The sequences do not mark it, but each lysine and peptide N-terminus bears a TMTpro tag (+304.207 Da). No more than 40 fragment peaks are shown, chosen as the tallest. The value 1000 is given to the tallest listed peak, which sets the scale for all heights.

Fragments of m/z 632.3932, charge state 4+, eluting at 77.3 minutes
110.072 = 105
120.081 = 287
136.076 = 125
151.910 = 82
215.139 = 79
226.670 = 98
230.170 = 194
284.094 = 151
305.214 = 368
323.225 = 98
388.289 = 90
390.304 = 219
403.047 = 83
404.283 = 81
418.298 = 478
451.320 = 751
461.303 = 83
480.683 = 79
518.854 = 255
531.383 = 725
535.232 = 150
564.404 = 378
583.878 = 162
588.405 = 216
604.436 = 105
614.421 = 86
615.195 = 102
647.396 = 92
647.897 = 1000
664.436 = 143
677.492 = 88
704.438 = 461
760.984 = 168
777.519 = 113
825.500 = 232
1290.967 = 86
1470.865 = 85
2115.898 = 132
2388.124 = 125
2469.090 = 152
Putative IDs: {"IKSVEELLEAELLK": "99%"}
Modified residues: only the fixed ones
Elemental formula: C97[13C]21H203N19[15N]6O33
Theoretical neutral mass: 2525.5502 Da
Error: -2.6 ppm
Cleavages seen: 9 of 13
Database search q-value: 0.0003
From protein: Kinectin (KTN1, Q86UP2)
Residues: 810-823
Species: Homo sapiens
Measured neutral mass: 2525.544 Da
Residues the ladder does not order: K2-V4, A10-E11
Marked peaks: {"305.214": "whole tag", "390.304": "a(1)", "418.298": "b(1)", "451.320": "y(1)", "518.854": "b(4)++", "564.404": "y(2)", "647.897": "b(6)++", "677.492": "y(3)", "704.438": "b(7)++", "760.984": "b(8)++", "825.500": "b(9)++"}

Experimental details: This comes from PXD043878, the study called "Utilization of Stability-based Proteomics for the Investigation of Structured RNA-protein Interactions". The analysed material came from Homo sapiens. Recorded for this sample: strain: LNCaP; material: nuclear lysate. The proteins were cleaved with trypsin. Instrument: Orbitrap Exploris 480; fragmentation: HCD.